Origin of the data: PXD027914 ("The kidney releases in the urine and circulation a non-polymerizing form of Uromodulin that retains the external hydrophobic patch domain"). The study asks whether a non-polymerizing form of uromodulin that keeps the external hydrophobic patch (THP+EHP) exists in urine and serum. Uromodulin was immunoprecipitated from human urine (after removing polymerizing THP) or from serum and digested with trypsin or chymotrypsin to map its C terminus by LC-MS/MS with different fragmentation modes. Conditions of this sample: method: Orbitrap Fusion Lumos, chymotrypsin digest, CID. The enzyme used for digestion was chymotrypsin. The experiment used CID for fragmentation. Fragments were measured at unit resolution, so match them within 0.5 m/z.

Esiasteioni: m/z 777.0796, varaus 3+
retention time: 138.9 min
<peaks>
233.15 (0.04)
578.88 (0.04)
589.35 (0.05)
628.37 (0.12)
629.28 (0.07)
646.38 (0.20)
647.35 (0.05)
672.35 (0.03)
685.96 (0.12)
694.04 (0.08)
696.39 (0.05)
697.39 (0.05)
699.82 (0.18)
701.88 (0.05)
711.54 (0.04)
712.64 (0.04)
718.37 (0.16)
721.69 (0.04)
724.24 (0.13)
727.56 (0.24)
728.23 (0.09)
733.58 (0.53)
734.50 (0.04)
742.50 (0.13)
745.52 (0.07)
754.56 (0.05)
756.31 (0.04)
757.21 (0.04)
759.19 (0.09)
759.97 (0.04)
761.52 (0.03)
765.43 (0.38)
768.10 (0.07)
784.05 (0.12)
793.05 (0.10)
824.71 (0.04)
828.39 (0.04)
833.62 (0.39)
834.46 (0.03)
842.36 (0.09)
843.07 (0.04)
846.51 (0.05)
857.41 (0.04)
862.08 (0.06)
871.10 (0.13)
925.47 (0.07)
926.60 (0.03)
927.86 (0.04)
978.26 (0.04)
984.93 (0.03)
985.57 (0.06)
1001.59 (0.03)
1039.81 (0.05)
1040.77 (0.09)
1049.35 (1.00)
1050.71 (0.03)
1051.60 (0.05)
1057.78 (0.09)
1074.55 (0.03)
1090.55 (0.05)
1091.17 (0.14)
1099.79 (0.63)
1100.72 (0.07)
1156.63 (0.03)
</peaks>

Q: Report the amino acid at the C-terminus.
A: Leucine or isoleucine [L/I].

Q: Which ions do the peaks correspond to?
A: 233.15 (y2), 589.35 (y5), 628.37 (b11++ or y6-H2O), 646.38 (y6), 647.35 (y6 iso1), 672.35 (b6), 685.96 (b12++), 727.56 (y7-H2O or b20-H2O+++), 733.58 (b20+++ or b13-H2O++), 742.50 (b13++), 745.52 (y7), 765.43 (y14++), 784.05 (b14-H2O++), 793.05 (b14++), 828.39 (y8-H2O), 833.62 (b15-H2O++), 842.36 (b15++), 846.51 (y8), 871.10 (b16++), 1049.35 (b19++), 1057.78 (y19++), 1074.55 (y10), 1099.79 (b20++), 1156.63 (b10)

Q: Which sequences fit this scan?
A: NTIDDLKDQIVDLTVGNNKTL - 0.99